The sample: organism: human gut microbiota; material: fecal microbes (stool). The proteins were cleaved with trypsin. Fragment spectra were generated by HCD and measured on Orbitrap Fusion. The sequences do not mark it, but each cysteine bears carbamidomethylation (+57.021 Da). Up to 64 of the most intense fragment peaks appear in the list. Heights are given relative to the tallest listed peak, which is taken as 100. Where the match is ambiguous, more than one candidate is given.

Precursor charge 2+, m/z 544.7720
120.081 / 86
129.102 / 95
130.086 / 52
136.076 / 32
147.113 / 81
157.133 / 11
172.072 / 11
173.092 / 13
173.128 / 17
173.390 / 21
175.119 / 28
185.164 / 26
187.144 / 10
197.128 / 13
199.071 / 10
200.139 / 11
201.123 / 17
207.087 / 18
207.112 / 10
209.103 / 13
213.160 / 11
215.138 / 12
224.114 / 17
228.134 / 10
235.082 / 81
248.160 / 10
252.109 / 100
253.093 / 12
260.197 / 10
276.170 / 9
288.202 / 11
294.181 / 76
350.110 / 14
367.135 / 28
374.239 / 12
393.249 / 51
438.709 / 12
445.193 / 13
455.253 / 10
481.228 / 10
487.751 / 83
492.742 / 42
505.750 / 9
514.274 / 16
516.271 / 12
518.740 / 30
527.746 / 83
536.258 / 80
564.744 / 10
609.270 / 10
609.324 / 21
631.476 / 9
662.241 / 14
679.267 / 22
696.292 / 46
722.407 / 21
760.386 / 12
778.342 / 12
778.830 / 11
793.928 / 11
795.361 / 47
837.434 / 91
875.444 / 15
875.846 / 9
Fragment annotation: 120.081: F immonium, 129.102: y1-H2O, 130.086: y1-NH3, 147.113: y1, 187.144: int. LT-CO, 197.128: int. LT-H2O, 215.138: int. LT, 224.114: a2, 235.082: b2-NH3, 252.109: b2, 253.093: int. HD, 276.170: y2-H2O, 294.181: y2, 350.110: b3-NH3, 367.135: b3, 393.249: y3, 445.193: int. DLTD, 487.751: y8^2+, 536.258: precursor-NH3^2+, 609.324: y5, 679.267: b6-NH3, 696.292: b6, 722.407: y6, 778.342: b7-NH3, 795.361: b7, 837.434: y7
Potential peptides:
  NHDLTDVFK: confident
Mods: none
Precursor mass error: -0.3 ppm
Matched intensity: 65%
Precursor neutral mass: 1087.529 Da
Residues whose order the peaks leave open: T5-D6